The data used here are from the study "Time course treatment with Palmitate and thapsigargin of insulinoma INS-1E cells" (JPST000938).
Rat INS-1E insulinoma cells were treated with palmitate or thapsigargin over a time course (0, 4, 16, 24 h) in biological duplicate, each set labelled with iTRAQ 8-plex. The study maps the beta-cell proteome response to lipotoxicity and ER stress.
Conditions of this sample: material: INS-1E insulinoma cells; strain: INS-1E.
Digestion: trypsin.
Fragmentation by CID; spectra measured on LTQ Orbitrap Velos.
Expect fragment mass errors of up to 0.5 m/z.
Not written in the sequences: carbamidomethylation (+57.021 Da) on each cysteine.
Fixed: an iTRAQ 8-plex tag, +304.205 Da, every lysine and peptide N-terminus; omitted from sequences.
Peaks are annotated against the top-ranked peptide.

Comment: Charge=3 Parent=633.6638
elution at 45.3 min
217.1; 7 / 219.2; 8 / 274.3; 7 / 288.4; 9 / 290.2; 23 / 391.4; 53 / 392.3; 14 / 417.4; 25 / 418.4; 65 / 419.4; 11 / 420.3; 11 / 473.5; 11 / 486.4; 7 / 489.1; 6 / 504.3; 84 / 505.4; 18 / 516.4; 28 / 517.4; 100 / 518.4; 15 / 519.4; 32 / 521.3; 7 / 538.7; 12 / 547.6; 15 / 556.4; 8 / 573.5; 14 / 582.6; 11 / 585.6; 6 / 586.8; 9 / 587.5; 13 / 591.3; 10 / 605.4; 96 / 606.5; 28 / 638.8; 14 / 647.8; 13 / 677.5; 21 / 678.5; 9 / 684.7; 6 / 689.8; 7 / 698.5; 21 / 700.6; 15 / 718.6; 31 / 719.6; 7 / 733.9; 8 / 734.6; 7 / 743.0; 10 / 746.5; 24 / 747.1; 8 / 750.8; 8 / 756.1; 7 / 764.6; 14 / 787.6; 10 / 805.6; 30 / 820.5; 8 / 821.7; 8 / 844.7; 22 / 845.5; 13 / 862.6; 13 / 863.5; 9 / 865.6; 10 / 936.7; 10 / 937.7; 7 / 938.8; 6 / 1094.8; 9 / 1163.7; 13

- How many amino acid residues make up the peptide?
  Residue count: 15.

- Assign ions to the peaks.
  y_2	290.2
y_3	391.4
y_3 iso1	392.3
b_1	418.4
b_1 iso1	419.4
y_9-H2O(2+)	473.5
y_4-H2O	486.4
y_4	504.3
y_4 iso1	505.4
b_2	517.4
b_2 iso1	518.4
b_7(2+)	519.4
b_9-H2O(2+)	582.6
y_5-H2O	587.5
b_9(2+)	591.3
y_5	605.4
y_5 iso1	606.5
b_10(2+)	647.8
b_3	677.5
b_3 iso1	678.5
b_11(2+)	698.5
y_6	718.6
y_6 iso1	719.6
b_4	764.6
y_7 or b_13(2+)	805.6
b_5	821.7
y_8	862.6
y_8 iso1	863.5
b_6	936.7
b_6 iso1	937.7
b_8	1094.8
b_9-H2O	1163.7

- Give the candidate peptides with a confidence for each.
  {"LVCSGDTGSLTLTDR": "confident"}